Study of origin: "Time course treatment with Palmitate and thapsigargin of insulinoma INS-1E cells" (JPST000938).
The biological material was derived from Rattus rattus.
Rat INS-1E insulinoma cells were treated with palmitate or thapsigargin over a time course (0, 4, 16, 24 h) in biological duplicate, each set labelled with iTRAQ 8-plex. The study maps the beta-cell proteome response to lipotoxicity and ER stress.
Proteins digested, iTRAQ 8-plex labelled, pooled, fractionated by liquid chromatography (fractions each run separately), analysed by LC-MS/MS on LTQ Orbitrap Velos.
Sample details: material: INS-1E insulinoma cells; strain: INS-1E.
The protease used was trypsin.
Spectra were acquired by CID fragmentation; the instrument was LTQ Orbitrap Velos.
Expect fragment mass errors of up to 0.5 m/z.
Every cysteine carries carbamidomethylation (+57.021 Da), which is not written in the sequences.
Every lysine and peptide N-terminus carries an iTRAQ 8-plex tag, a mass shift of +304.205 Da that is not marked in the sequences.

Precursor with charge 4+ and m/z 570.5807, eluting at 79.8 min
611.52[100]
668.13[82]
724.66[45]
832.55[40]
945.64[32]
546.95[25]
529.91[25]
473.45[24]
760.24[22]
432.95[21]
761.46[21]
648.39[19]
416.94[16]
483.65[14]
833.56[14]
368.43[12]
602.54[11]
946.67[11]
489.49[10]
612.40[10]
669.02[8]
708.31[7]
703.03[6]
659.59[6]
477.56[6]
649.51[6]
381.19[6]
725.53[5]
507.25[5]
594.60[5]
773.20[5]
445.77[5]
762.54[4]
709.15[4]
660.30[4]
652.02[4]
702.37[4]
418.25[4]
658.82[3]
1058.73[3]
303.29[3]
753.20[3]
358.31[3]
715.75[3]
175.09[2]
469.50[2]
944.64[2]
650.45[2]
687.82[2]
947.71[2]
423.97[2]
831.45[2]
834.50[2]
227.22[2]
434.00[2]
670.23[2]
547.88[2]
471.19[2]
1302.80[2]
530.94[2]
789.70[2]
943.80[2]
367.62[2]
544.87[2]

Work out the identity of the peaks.
y1 175.09 | y2 303.29 | y3^2 368.43 | b5^2 416.94 | b1 418.25 | y4^2 432.95 | y8^3 445.77 | b6^2 473.45 | y9^3 483.65 | y5^2 489.49 | y10^3 507.25 | b7^2 529.91 | y6^2 546.95 | b8^2 594.60 | y7-H2O^2 602.54 | y7^2 611.52 | b3 648.39 | b3 iso1 649.51 | b9^2 652.02 | y8^2 668.13 | y9^2 724.66 | y10^2 760.24 | b11^2 773.20 | b5 832.55 | b5 iso1 833.56 | b6 945.64 | b6 iso1 946.67 | b7 1058.73 | b9 1302.80

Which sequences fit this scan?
{"LDDLALLEDLEKQR": "confident"}

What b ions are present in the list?
b1, b3, b5, b6, b7, b8, b9 and b11.

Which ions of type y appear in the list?
y1, y2, y3, y4, y5, y6, y7, y8, y9 and y10.

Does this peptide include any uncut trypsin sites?
missed=1; after K12.

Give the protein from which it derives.
Serine/threonine-protein kinase PRP4 homolog (Prp4k, Q5RKH1, Rattus norvegicus), residues 101 to 114; number of other genes with the same peptide: 1.